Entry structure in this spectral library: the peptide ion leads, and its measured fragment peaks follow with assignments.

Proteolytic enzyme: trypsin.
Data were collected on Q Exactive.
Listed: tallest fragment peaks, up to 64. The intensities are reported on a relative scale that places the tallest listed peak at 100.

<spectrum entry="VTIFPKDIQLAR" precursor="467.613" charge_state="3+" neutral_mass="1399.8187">
<peak_mz>155.1179 157.1331 159.0914 159.1129 173.1292 175.1188 183.1124 183.1498 187.1439 197.1291 199.1806 201.1236 207.1141 215.1387 217.1343 221.1299 226.1203 226.1551 233.1645 246.1557 249.1595 261.1599 296.1974 341.1832 359.2403 470.7814 471.2824 487.2989 491.2895 498.3343 544.3177 600.3841 634.3616 715.4118 843.5035 940.5588</peak_mz>
<ab>6 6 11 9 58 48 13 13 79 6 9 50 6 40 7 8 7 33 39 7 15 12 9 8 12 41 44 14 10 9 29 44 10 100 38 73</ab>
<annotation>"" "" "" "" "a2" "y1" "b2-18" "" "internal TI-28" "internal TI-18" "" "b2" "" "internal TI" "" "" "" "internal PK" "internal IF-28" "y2" "" "internal IF" "b3-18" "internal PKD" "y3" "y8(2+)" "y8(2+) 13C" "y4" "" "" "y9(2+)" "y5" "" "y6" "y7" "y8"</annotation>
</spectrum>
ID confidence: 0.99

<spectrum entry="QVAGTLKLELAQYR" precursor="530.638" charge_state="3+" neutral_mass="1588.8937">
<peak_mz>157.1335 159.0766 159.0918 173.1288 175.1192 182.1290 183.1129 185.1284 185.1651 187.0712 187.1443 200.1395 201.1236 207.1132 210.1243 215.1392 228.1349 229.1179 230.1137 235.1071 237.1232 242.1868 243.1343 244.1660 248.1618 254.1502 272.1703 288.2031 300.1556 307.1440 338.1824 353.2185 387.2002 402.2446 403.2332 421.2191 458.2375 466.2439 537.2764 550.2650 557.3060 588.3475 599.3552 635.3864 645.3690 650.3630 663.3483 680.4045 681.8936 682.3931 698.4217 712.2999 741.4284 743.3889 762.4100 779.4049 784.2791 832.4514 846.5522 859.3666 877.4037 892.4892 946.3990 1020.5889</peak_mz>
<ab>33 16 33 25 54 44 86 21 22 15 14 52 32 8 21 21 9 9 26 9 42 18 15 20 13 16 28 48 54 26 23 8 38 9 8 17 21 27 64 27 21 9 56 17 54 71 93 9 8 17 37 22 14 14 52 73 8 27 9 25 33 100 29 18</ab>
<annotation>"" "" "" "" "y1" "" "" "" "" "" "" "a2" "" "" "b2-18" "" "b2" "" "internal AGT" "" "" "" "" "" "" "" "" "" "" "" "y2" "" "" "" "" "" "" "y3" "y4" "" "" "" "" "" "" "y5" "" "b7-18" "y12(2+)" "" "b7" "" "" "" "" "y6" "" "" "" "" "" "y7" "" "y8"</annotation>
</spectrum>
ID confidence: 0.99

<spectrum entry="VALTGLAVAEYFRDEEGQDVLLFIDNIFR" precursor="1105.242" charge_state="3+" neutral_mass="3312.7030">
<peak_mz>155.0818 158.0926 159.0914 169.0958 171.1127 175.1187 183.1484 184.0729 185.1282 187.1439 199.1797 200.1012 200.1391 201.1232 202.0824 212.1026 215.1388 216.0962 217.0820 228.1334 234.1460 235.1438 242.1499 261.1585 271.1774 272.1605 299.1744 311.1697 442.2648 549.3134 626.3845 664.3361 777.4211 924.4885 1037.5771 1039.3944 1150.6666 1195.5934 1249.7379 1259.6300 1260.1073 1295.1320 1296.1243 1344.6592 1345.1840 1365.7346 1372.6888 1380.1866 1380.6832 1436.7131 1465.2518 1465.7340 1516.2533 1528.7981</peak_mz>
<ab>7 9 14 8 54 42 8 13 9 7 10 8 9 16 8 9 20 9 8 13 10 8 13 11 10 13 10 12 19 54 16 16 38 56 34 15 20 33 20 43 17 45 84 16 62 17 42 46 100 20 32 57 50 17</ab>
<annotation>"" "y1-17" "" "" "b2" "y1" "" "" "internal AL" "internal LT-28" "" "" "internal NI-28" "" "" "" "internal LT" "" "" "internal NI" "" "" "internal GLA" "internal LF" "" "internal LTG" "" "" "b5" "y4" "b7" "y5" "y6" "y7" "y8" "" "y9" "b22(2+)" "y10" "y20(2+)" "" "y21(2+)" "" "y22(2+)" "" "" "" "y23(2+)" "y23(2+) 13C" "y24(2+)" "y25(2+)" "" "" ""</annotation>
</spectrum>
ID confidence: 0.98